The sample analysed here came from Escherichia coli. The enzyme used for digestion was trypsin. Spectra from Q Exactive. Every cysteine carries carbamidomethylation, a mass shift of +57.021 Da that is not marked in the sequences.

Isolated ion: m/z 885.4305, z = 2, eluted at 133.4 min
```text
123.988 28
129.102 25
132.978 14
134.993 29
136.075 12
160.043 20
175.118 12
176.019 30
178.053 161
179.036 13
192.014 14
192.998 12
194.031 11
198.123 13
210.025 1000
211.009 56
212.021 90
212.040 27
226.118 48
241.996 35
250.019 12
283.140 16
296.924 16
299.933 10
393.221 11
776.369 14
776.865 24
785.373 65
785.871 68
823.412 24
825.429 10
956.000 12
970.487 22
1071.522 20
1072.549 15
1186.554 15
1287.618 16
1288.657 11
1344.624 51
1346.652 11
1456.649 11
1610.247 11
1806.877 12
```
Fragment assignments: y1 +R = 175.118; y3 +AF = 393.221; y7 = 823.412; y8 +F = 970.487; y9 +T = 1071.522; y10 +D = 1186.554; y11 +T = 1287.618; y12 +G = 1344.624; y14++ +PQ = 785.373; y14-H2O++ = 776.369; y14-NH3++ = 776.865; y14++ isotope = 785.871
Candidates:
* LSPQGTDTFAMLDAFR (strong, 90%)
Monoisotopic mass: 1768.8454 Da
Precursor error: +0.6 ppm
Backbone bonds with an ion: 9 of 15
Protein's organism: Escherichia coli
Residues whose order the peaks leave open: L1-S2, P3-Q4, A10-D13, A14-F15